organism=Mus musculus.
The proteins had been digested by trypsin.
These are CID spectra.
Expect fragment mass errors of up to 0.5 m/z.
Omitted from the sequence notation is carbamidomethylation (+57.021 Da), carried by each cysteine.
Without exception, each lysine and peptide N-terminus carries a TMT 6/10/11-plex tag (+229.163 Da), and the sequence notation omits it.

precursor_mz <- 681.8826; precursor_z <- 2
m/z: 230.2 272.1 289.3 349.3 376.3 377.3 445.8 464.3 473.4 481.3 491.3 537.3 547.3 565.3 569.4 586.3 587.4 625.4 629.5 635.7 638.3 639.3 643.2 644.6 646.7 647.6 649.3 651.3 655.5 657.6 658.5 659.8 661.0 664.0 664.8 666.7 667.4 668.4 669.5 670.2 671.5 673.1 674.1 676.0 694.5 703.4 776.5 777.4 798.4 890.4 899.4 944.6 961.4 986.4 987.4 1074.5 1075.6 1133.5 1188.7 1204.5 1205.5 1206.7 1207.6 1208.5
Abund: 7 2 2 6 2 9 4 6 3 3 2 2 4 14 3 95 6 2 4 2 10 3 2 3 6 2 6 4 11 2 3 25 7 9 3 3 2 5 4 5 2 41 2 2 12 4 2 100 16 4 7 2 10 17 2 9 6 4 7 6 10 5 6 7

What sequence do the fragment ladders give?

Given a precursor m/z of 681.8826 and a charge of 2+, the neutral mass equals 1361.751 Da.

y series, C-terminal end first, starting from the mass of water plus a proton (19.018):
y2 289.3: +270.3 = a gap, perhaps N + R
y4 473.4: +184.1 = a gap, perhaps A + L/I, or P + S
y5 586.3: +112.9 = L/I
y7 798.4: +212.1 = a gap, perhaps D + P, or L/I + V
y8 899.4: +101.0 = T
y9 986.4: +87.0 = S
Remaining mass between the last y ion and MH+: 376.4 = F with the terminal +229.16

b ions in order from the N-terminus, measured from a proton (1.007):
b1 377.3: +376.3 = F with the terminal +229.16
b2 464.3: +87.0 = S
b3 565.3: +101.0 = T
b5 777.4: +212.1 = a gap, perhaps D + P, or L/I + V
b6 890.4: +113.0 = L/I
b7 961.4: +71.0 = A
b8 1074.5: +113.1 = L/I
b9 1188.7: +114.2 = N
From: last b ion; to: whole peptide (MH+ - H2O); difference: 156.0 = R

Putting the steps together: FST{212.1}LALNR. This is not a full sequence. L = Leu or Ile.

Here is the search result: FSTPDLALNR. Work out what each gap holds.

- PD: calculated 212.080, observed 212.1
Whole peptide: calculated 1361.751 Da, measured 1361.751.

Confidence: 99%
Ions assigned: y2 +NR (289.3); y4 +AL (473.4); y5 +L (586.3); y7 +PD (798.4); y8 +T (899.4); y9 +S (986.4); b1 +F (377.3); b2 +S (464.3); b3 +T (565.3); b5 +PD (777.4); b6 +L (890.4); b7 +A (961.4); b8 +L (1074.5); b9 +N (1188.7); y2-NH3 (272.1); y5-NH3 (569.4); b3-H2O (547.3); a1 (349.3); a3 (537.3); prec-H2O++ (673.1); y5 iso1 (587.4); y9 iso1 (987.4); b8 iso1 (1075.6)